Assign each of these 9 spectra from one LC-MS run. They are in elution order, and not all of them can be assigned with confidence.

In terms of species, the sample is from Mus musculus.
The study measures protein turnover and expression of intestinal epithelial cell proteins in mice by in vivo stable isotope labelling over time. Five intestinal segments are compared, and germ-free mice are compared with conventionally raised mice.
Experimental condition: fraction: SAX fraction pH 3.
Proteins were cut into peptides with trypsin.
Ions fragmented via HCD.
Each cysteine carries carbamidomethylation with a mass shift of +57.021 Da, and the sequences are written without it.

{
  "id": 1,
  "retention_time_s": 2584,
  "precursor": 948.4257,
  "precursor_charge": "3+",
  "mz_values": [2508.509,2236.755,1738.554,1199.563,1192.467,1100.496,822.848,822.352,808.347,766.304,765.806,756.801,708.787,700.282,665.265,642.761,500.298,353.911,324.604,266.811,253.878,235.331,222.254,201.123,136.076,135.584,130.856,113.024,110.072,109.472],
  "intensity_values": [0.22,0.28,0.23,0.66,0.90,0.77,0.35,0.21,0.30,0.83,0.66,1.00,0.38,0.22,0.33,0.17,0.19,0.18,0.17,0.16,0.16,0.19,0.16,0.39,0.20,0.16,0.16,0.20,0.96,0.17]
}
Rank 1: EVSCLRDCGDHSNLVAFYGREDDK isolated at M+1 [90%]
Formula: C117H180N36O43S2; Protein's organism: Mus musculus
Assignments: {"b13-H2O²⁺": 756.80, "immonium H": 110.07, "b10": 1192.47, "b13²⁺ isotope": 766.30, "y9": 1100.50, "y10": 1199.56, "b13²⁺": 765.81, "a2": 201.12, "b12²⁺": 708.79, "b14²⁺ isotope": 822.85, "b11²⁺": 665.27, "b12-NH3²⁺": 700.28, "b14²⁺": 822.35, "immonium Y": 136.08}

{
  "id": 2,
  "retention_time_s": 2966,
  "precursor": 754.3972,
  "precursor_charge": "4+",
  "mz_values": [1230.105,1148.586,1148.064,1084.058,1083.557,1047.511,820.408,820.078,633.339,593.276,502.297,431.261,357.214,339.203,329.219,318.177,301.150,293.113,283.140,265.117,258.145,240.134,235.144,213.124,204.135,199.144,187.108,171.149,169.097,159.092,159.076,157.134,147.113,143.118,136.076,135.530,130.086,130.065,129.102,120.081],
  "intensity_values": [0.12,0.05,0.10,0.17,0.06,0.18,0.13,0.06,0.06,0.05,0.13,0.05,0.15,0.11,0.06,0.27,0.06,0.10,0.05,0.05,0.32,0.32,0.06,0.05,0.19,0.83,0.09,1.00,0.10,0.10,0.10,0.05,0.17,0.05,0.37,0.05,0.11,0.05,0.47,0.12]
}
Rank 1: VVVSAVYEGGAAERHGGVVKGDEIMAINGK isolated at M+2 [90%]
Formula: C130H214N38O42S; Protein's organism: Mus musculus
Assignments: {"a2": 171.15, "b2": 199.14, "y1-H2O": 129.10, "immonium Y": 136.08, "internal VSA": 258.15, "internal VSA-H2O": 240.13, "y3": 318.18, "y2": 204.14, "y10": 1047.51, "y22²⁺ isotope": 1084.06, "y1": 147.11, "internal VVSA": 357.21, "y5": 502.30, "b17²⁺": 820.41, "y1-NH3": 130.09, "internal SA": 159.08, "internal YE": 293.11, "y2-NH3": 187.11, "y3-NH3": 301.15, "y22²⁺": 1083.56, "y24³⁺": 820.08, "y6": 633.34, "y4": 431.26, "internal YE-CO": 265.12}

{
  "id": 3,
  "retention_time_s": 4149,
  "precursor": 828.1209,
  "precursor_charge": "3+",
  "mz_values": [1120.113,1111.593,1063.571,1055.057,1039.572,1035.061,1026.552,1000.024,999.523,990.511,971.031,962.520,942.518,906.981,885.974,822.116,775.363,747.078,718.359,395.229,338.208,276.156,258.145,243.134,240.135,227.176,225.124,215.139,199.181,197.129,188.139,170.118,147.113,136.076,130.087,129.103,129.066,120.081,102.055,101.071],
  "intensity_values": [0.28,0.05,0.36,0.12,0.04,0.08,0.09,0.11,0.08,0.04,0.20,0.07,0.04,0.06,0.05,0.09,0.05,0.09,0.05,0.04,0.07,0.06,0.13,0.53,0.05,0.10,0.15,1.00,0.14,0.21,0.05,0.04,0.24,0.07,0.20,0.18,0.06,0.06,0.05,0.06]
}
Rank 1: ELLGQGLLLRSLQERNQEQEK isolated at M+1 [99%]
Formula: C105H181N33O36; Protein's organism: Mus musculus
Assignments: {"a2": 215.14, "b2": 243.13, "y18²⁺": 1063.57, "y19²⁺": 1120.11, "y1": 147.11, "y1-NH3": 130.09, "y16²⁺": 971.03, "y1-H2O": 129.10, "b2-H2O": 225.12, "internal LL-CO": 199.18, "y2-H2O": 258.15, "y18-NH3²⁺": 1055.06, "internal LL": 227.18, "precursor-NH3³⁺": 822.12, "y19³⁺": 747.08, "y17-NH3²⁺": 1026.55, "y17²⁺": 1035.06, "b3-H2O": 338.21, "y16-NH3²⁺": 962.52, "immonium Q": 101.07, "y2": 276.16, "a1": 102.06, "y14²⁺": 885.97, "y6": 775.36, "y19-NH3²⁺": 1111.59, "b18²⁺": 1039.57, "b4-H2O": 395.23, "y15²⁺": 942.52}

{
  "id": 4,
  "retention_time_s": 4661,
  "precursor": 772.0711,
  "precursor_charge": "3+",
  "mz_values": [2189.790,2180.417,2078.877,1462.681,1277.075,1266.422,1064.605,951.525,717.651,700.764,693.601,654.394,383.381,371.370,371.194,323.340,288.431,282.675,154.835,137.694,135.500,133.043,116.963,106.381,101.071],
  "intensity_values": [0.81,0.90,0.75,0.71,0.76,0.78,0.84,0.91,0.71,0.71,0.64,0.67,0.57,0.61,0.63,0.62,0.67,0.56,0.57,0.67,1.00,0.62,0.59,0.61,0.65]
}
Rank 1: IEQLSYCQQVLFETVRTAK isolated at M+1 [60%]
Assignments: {"y8": 951.53, "y9": 1064.61, "immonium Q": 101.07, "b3": 371.19, "immonium C(cam)": 133.04}

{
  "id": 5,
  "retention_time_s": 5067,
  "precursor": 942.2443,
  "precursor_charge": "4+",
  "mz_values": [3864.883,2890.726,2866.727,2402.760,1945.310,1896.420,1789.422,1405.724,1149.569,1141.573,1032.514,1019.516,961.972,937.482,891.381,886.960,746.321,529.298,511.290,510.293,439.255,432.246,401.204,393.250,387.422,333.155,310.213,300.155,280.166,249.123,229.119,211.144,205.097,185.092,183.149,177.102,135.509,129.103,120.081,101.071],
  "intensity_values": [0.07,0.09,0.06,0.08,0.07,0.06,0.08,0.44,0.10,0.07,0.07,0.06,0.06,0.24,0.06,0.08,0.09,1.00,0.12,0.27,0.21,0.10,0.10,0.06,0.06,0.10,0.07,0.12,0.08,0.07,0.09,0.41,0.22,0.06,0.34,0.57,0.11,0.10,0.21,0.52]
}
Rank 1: GFQPLVEALPSISKPHSTSTVRESSLQDMLPPSTK isolated at M+1 [60%]
Assignments: {"y5": 529.30, "a2": 177.10, "immonium Q": 101.07, "y26²⁺": 1405.72, "internal PL": 211.14, "internal PL-CO": 183.15, "internal PLVEA": 510.29, "y26³⁺": 937.48, "b2": 205.10, "immonium F": 120.08, "internal PLVE": 439.26, "internal VEA": 300.16, "y5-H2O": 511.29, "b3": 333.16, "y4": 432.25, "y21²⁺": 1149.57, "y1-H2O": 129.10, "internal VE": 229.12, "internal PLV": 310.21, "y19²⁺": 1032.51, "internal PS": 185.09}

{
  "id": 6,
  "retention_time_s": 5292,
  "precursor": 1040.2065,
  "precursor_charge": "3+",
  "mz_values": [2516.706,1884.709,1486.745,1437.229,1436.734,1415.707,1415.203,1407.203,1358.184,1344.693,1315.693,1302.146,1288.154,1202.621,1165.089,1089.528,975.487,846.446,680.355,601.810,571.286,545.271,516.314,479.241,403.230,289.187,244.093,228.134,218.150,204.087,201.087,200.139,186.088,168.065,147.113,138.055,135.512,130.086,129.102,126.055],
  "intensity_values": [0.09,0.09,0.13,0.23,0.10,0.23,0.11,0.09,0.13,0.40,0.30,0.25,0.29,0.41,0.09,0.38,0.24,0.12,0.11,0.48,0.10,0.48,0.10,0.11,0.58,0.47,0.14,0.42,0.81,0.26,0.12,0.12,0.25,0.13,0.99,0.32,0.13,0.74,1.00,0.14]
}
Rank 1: EAVRYINENLIINTDELGRDCLINAAK isolated at M+1 [95%]
Formula: C133H221N39O45S; Protein's organism: Mus musculus
Assignments: {"y1-H2O": 129.10, "y1": 147.11, "y2": 218.15, "y1-NH3": 130.09, "y4": 403.23, "b10²⁺": 601.81, "b9²⁺": 545.27, "y3": 289.19, "internal IN": 228.13, "b10": 1202.62, "b9": 1089.53, "b11": 1315.69, "internal NA": 186.09, "b8": 975.49, "b24²⁺ isotope": 1415.71, "internal NE": 244.09, "b23²⁺": 1358.18, "b7": 846.45, "y2-H2O": 200.14, "b2": 201.09, "b24²⁺": 1415.20, "y12²⁺": 680.36, "b8-H2O²⁺": 479.24, "y5": 516.31, "b20²⁺": 1165.09}

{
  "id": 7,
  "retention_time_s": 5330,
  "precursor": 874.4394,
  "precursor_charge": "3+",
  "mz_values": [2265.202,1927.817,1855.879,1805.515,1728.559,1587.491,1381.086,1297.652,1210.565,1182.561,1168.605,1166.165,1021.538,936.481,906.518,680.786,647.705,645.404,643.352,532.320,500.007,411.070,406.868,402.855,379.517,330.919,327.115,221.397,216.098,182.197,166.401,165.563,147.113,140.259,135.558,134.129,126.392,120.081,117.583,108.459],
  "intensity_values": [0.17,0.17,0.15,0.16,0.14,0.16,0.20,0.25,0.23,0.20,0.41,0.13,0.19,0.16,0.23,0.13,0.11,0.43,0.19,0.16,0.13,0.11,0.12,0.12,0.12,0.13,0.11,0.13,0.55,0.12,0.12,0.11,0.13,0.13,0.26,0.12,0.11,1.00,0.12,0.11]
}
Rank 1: TNTAVRPYCFIEFDNFIQRTK isolated at M+1 [99%]
Formula: C118H178N32O34S; Protein's organism: Mus musculus
Assignments: {"immonium F": 120.08, "b2": 216.10, "y5": 645.40, "y9": 1168.61, "y10": 1297.65, "b10": 1210.57, "y7": 906.52, "y8": 1021.54, "b6": 643.35, "y4": 532.32, "y1": 147.11}

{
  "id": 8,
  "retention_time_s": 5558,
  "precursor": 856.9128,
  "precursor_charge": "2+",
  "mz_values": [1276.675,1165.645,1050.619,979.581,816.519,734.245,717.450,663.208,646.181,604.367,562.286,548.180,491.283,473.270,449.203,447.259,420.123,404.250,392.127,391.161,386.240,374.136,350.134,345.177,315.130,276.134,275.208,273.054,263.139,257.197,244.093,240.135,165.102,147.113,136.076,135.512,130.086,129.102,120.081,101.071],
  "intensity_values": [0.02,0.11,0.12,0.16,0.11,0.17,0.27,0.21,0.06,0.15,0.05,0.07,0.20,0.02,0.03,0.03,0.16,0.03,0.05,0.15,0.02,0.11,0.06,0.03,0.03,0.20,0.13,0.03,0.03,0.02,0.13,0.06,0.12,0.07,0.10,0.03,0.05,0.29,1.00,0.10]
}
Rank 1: no peptide assigned

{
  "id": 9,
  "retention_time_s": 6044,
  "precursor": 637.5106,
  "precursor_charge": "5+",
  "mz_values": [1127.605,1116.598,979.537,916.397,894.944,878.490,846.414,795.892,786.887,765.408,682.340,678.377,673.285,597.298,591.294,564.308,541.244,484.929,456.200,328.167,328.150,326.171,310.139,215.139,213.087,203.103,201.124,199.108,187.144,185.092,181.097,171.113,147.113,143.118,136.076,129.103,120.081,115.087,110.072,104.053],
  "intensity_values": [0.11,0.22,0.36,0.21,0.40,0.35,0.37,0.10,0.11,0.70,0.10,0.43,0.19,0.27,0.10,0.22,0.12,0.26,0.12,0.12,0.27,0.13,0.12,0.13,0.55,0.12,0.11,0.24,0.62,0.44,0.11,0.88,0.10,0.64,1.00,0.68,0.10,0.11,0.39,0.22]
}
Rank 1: MKENPMANYTTIPTEVMDHTISPFMRK isolated at M+1 [90%]
Formula: C138H220N36O42S4; Protein's organism: Mus musculus
Assignments: {"immonium Y": 136.08, "internal PT-CO": 171.11, "y6": 765.41, "y1-H2O": 129.10, "internal TI-CO": 187.14, "internal SP": 185.09, "y5": 678.38, "y15²⁺": 894.94, "immonium H": 110.07, "y14²⁺": 846.41, "y8": 979.54, "y7": 878.49, "internal PTE": 328.15, "internal PT": 199.11, "y9": 1116.60, "immonium M": 104.05, "b8": 916.40, "internal PTEVMD": 673.29, "internal TI": 215.14, "internal PTE-H2O": 310.14, "internal TT": 203.10, "internal PT-H2O": 181.10, "internal IS": 201.12, "y13-H2O²⁺": 786.89, "y13²⁺": 795.89, "immonium F": 120.08, "y1": 147.11}